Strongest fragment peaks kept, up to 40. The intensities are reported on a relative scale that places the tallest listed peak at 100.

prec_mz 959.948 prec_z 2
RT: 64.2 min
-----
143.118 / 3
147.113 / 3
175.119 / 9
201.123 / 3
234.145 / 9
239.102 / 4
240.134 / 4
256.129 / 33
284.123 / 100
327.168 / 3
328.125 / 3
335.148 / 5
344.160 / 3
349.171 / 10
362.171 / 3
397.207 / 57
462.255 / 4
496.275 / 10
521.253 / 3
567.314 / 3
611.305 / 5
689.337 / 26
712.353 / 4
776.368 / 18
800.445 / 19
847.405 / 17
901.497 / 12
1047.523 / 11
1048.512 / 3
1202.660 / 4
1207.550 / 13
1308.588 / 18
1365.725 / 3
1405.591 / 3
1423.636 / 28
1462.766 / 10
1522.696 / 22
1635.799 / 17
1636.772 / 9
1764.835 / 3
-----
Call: [Carbamidomethyl]-PEIVDTC[Carbamidomethyl]SLASPASVC[Carbamidomethyl]R (confidence 85%) or anything else (confidence 15%)
Calculated mass: 1917.8924 Da
Explained intensity: 78%
Backbone bonds with an ion: 13 of 16
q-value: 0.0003
Protein's organism: Homo sapiens
Observed mass: 1917.881 Da
Annotation:
-----
143.118 / 3 "unassigned"
147.113 / 3 "unassigned"
175.119 / 9 "y1"
201.123 / 3 "int SL"
234.145 / 9 "unassigned"
239.102 / 4 "unassigned"
240.134 / 4 "unassigned"
256.129 / 33 "a2"
284.123 / 100 "b2"
327.168 / 3 "int ASPA"
328.125 / 3 "unassigned"
335.148 / 5 "y2"
344.160 / 3 "unassigned"
349.171 / 10 "unassigned"
362.171 / 3 "unassigned"
397.207 / 57 "b3"
462.255 / 4 "unassigned"
496.275 / 10 "b4"
521.253 / 3 "y4"
567.314 / 3 "unassigned"
611.305 / 5 "b5"
689.337 / 26 "y6"
712.353 / 4 "b6"
776.368 / 18 "y7"
800.445 / 19 "unassigned"
847.405 / 17 "y8"
901.497 / 12 "unassigned"
1047.523 / 11 "y10"
1048.512 / 3 "unassigned"
1202.660 / 4 "unassigned"
1207.550 / 13 "y11"
1308.588 / 18 "y12"
1365.725 / 3 "unassigned"
1405.591 / 3 "unassigned"
1423.636 / 28 "y13"
1462.766 / 10 "unassigned"
1522.696 / 22 "y14"
1635.799 / 17 "y15"
1636.772 / 9 "unassigned"
1764.835 / 3 "y16"
-----

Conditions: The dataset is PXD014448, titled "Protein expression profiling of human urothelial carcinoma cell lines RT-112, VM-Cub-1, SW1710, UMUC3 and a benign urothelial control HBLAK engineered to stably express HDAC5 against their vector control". The sample originates from Homo sapiens. The study examines how stable lentiviral overexpression of HDAC5 changes the proteome of four urothelial carcinoma cell lines (RT112, VM-Cub-1, SW1710, UM-UC-3), each compared with its vector-only control. A benign immortalized urothelial cell line (HBLAK) with vector only was included as a non-cancerous reference. The sample: strain: RT-112; material: cultured cells; genotype: HDAC5 overexpression (lentiviral); health: urothelial carcinoma; medium: DMEM GlutaMAX with 10% fetal calf serum. Digested with trypsin. Fragment spectra were generated by HCD and measured on Q Exactive.